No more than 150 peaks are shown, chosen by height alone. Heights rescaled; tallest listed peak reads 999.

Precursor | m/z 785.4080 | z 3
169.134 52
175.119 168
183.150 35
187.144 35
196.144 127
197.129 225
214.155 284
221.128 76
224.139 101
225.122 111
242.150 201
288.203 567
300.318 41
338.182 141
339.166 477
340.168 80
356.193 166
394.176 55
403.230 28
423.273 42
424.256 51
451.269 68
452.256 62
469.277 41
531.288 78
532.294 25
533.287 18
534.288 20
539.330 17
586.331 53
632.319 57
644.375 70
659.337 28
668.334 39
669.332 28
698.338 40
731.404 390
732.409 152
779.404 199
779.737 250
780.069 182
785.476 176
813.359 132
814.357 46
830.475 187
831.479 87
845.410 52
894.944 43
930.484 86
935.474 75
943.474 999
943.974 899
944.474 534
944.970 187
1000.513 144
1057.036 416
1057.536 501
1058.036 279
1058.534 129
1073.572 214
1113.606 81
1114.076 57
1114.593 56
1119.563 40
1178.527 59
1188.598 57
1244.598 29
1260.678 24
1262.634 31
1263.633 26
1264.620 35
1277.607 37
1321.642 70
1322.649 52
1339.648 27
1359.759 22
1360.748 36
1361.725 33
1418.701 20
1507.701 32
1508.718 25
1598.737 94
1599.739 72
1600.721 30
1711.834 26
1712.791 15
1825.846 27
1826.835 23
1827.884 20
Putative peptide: QLNLPVDRTEDGWVSLQDLR
Est. probability: 99%
Chemical formula: C102H164N30O34 | Share of listed intensity explained: 80% | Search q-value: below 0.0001 | Protein: DNA polymerase subunit gamma-1 (Polg, P54099) | Protein positions: 986-1005 | Neutral mass: 2353.202 Da
Labelled peaks:
m/z 943.474: y16++
m/z 943.974: y16++ isotope
m/z 288.203: y2
m/z 944.474: y16++ 2nd isotope
m/z 1057.536: y18++ isotope
m/z 339.166: b3-NH3
m/z 1057.036: y18++
m/z 731.404: y6
m/z 214.155: a2
m/z 1058.036: y18++ 2nd isotope
m/z 779.737: precursor-H2O+++ isotope
m/z 197.129: int(PV)
m/z 1073.572: y9
m/z 242.150: b2
m/z 779.404: precursor-H2O+++
m/z 830.475: y7
m/z 944.970: y16++ 3rd isotope
m/z 780.069: precursor-H2O+++ 2nd isotope
m/z 175.119: y1
m/z 356.193: b3
m/z 732.409: y6 isotope
m/z 338.182: b3-H2O
m/z 1058.534: y18++ 3rd isotope
m/z 225.122: b2-NH3
m/z 224.139: b2-H2O
m/z 831.479: y7 isotope
m/z 340.168: b3-NH3 isotope
m/z 531.288: y4
m/z 1321.642: b12-NH3
m/z 644.375: y5
m/z 451.269: b4-H2O
m/z 1188.598: y10
m/z 632.319: b11-H2O++
m/z 845.410: y14++
m/z 169.134: int(PV-CO)
m/z 1322.649: b12-NH3 isotope
m/z 424.256: int(NLPV)
m/z 894.944: y15++
m/z 469.277: b4
m/z 1264.620: b11-NH3
m/z 403.230: y3
m/z 532.294: y4 isotope
m/z 1418.701: y12

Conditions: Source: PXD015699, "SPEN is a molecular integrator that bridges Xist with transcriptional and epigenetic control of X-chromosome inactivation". Taxon: Mus musculus. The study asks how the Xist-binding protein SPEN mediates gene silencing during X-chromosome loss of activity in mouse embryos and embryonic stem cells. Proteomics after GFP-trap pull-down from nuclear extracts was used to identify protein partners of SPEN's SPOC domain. Sample details: material: nuclear extract; extract: GFP-trap immunoprecipitate. Enzymatic digestion was performed using trypsin. Fragmentation was carried out by HCD, with Q Exactive HF-X as the instrument.